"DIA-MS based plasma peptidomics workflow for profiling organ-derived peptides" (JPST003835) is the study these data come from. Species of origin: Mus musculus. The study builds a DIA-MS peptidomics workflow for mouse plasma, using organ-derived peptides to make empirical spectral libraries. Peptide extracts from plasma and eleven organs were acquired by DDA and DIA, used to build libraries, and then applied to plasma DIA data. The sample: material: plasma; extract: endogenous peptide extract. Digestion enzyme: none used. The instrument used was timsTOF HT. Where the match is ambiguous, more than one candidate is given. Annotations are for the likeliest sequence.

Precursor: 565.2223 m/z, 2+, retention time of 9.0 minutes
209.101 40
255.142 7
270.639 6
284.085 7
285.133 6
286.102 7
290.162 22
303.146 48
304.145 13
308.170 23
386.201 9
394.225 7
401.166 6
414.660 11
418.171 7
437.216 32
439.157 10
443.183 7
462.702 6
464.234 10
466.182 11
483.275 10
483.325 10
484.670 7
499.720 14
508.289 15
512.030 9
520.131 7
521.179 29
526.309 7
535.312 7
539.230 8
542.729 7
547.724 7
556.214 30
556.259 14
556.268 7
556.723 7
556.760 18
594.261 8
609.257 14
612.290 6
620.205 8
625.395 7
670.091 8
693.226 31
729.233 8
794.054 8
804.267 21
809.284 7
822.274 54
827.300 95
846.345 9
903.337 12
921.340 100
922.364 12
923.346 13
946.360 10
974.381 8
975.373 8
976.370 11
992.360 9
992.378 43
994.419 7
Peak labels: [(303.146, "y2"), (418.171, "y3"), (521.179, "y4"), (693.226, "y6"), (822.274, "y7"), (921.340, "y8"), (992.378, "y9"), (209.101, "b2"), (308.170, "b3"), (437.216, "b4"), (609.257, "b6"), (827.300, "b8"), (974.381, "b9"), (285.133, "y2-H2O"), (804.267, "y7-H2O"), (903.337, "y8-H2O"), (290.162, "b3-H2O"), (809.284, "b8-H2O"), (556.214, "prec-H2O++"), (401.166, "internal VEGD")]
Sequence: HAVEGDCDFH
Confidence: confident, 99%
Competing matches: none
Modifications: none
Calculated mass: 1128.4295 Da
Matched intensity: 61%
Backbone bonds with an ion: 8 of 9
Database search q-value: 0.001
Measured neutral mass: 1128.430 Da
Order not shown by the fragments: G5-D6